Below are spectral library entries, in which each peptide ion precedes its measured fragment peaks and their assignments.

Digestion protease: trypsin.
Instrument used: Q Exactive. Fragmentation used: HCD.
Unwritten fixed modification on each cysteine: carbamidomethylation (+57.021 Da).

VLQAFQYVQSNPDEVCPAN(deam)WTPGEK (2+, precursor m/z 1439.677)
341.219 12 b3
347.171 7 int. QAF
412.261 11
430.230 100 y4
531.275 49 y5
559.326 16 b5
609.303 12
687.383 18 b6
717.357 46 y6
737.361 8
832.383 36 y7
833.398 15
850.447 37 b7
889.467 16
949.515 36 b8
1000.474 73 y9
1077.576 17 b9
1143.484 8 y10-NH3
1160.505 59 y10
1164.607 12 b10
1259.573 12 y11
1260.607 13
1278.653 16 b11
1290.668 47
1374.717 22
1388.621 12 y12
1406.710 54
1503.699 8
1538.727 29
1600.697 79 y14
1714.740 27 y15
1718.825 8 b15
1777.922 22
1801.771 36 y16
1912.806 25 y17-NH3
1929.838 23 y17
1930.813 16
2028.909 24 y18
2029.887 19
2191.973 16 y19
Confidence: high

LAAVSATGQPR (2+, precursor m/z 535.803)
74.061 10 imm. T
84.045 7 imm. Q-NH3
84.082 12
86.097 45 imm. L/I
102.056 7
129.103 19
136.076 64
143.118 14
147.113 10
157.134 11 a2
171.113 7
175.087 7
175.119 15 y1
185.129 26 b2
197.129 12
201.124 7
207.113 14
215.139 24
243.133 6
256.166 28 b3
274.188 100
289.162 10
293.113 7
327.239 7
408.186 7
409.184 13
415.174 7
457.254 7 y4
472.289 8
503.301 9
518.287 14
558.299 9 y5
629.337 10 y6
633.294 7
648.263 7
666.276 16
716.370 41 y7
815.437 9 y8
829.340 18
886.478 9 y9
Confidence: high

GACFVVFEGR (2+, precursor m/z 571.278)
84.045 9 imm. E-H2O
84.082 12
86.097 100
87.056 7
88.040 7
101.072 16 a2
102.056 8 imm. E
104.053 7
110.072 7
120.081 48 imm. F
129.102 26
130.087 7
131.082 6
133.043 18 imm. C(cam)
136.076 13
143.118 9
145.097 15
147.113 10
159.076 6
159.091 12
169.134 6
173.092 11
175.119 16 y1
185.165 12
197.129 8
201.123 8
215.139 14
221.129 10
226.155 7
232.141 8 y2
233.149 11
289.097 14 b3
343.208 12
345.156 15
458.241 7
508.252 12 y4
607.320 25 y5
706.388 18 y6
853.456 15 y7
931.485 11
Confidence: high

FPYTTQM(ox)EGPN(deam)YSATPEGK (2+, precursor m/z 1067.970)
204.135 21 y2
217.134 8 a2
227.102 5 int. PE
245.128 11 b2
262.086 5
284.125 4 int. EGP
408.191 8 b3
412.220 8 y4-H2O
430.230 100 y4
509.240 9 b4
531.277 19 y5
542.330 15
602.316 7 y6
689.346 19 y7
738.345 9 b6
789.414 11
852.410 30 y8
885.382 6 b7
967.438 7 y9
994.432 9 y18++
1014.425 12 b8
1027.466 4
1035.971 29 precursor-CH4SO++
1050.465 5
1058.965 16 precursor-H2O++
1064.491 13 y10
1071.439 7 b9
1121.512 20 y11
1250.557 9 y12
1265.630 12
1283.525 12 b11
1397.589 8 y13
1403.608 5
1446.584 5 b12
1626.696 8 y15
1687.690 7 b15-H2O
1705.712 11 b15
1727.751 7 y16
1728.729 5
1775.817 4
Confidence: high